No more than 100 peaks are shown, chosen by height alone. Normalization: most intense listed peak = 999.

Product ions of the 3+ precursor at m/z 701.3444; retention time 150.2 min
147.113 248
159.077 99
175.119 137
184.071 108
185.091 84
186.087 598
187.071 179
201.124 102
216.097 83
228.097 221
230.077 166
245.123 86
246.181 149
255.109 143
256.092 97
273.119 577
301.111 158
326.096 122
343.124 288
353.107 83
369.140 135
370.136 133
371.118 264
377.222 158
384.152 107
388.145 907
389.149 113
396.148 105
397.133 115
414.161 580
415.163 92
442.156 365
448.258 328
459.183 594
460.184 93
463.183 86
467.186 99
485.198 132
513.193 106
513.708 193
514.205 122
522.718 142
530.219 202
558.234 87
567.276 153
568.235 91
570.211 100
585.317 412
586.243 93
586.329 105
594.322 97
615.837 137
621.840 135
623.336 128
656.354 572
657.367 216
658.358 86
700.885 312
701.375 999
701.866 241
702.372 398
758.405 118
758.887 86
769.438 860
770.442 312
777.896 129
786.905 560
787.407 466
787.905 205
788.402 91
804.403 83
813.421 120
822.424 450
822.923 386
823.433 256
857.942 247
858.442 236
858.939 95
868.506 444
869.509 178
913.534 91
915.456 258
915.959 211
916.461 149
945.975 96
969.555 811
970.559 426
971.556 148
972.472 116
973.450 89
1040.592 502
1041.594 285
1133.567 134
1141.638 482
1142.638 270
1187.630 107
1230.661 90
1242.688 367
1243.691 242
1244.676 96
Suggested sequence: (cam)-TNDAAGDGTTTATVLAHAMVK (0.65); alternatively none of these (0.35)
Annotation:
- 147.113: y1
- 246.181: y2
- 377.222: y3
- 448.258: y4
- 585.317: y5
- 656.354: y6
- 769.438: y7
- 868.506: y8
- 969.555: y9
- 1040.592: y10
- 1141.638: y11
- 1242.688: y12
- 786.905: y16^2+
- 822.424: y17^2+
- 857.942: y18^2+
- 915.456: y19^2+
- 972.472: y20^2+
- 159.077: b1
- 273.119: b2
- 388.145: b3
- 459.183: b4
- 530.219: b5
- 777.896: y16-H2O^2+
- 813.421: y17-H2O^2+
- 255.109: b2-H2O
- 256.092: b2-NH3
- 370.136: b3-H2O
- 371.118: b3-NH3
- 442.156: b4-NH3
- 513.193: b5-NH3
- 570.211: b6-NH3
- 245.123: a2
- 187.071: DA internal
- 201.124: TV internal
- 230.077: ND internal
- 301.111: NDA internal
- 389.149: b3 isotope
- 460.184: b4 isotope
- 770.442: y7 isotope
- 787.407: y16^2+ isotope
- 787.905: y16^2+ 2nd isotope
- 788.402: y16^2+ 3rd isotope
- 822.923: y17^2+ isotope
- 858.442: y18^2+ isotope
- 858.939: y18^2+ 2nd isotope
- 869.509: y8 isotope
- 915.959: y19^2+ isotope
- 916.461: y19^2+ 2nd isotope
- 970.559: y9 isotope
- 971.556: y9 2nd isotope
- 1041.594: y10 isotope
- 1142.638: y11 isotope
- 1243.691: y12 isotope

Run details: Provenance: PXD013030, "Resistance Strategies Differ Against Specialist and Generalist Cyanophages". The digesting enzyme was trypsin. Note that the data were acquired on Q Exactive with HCD fragmentation.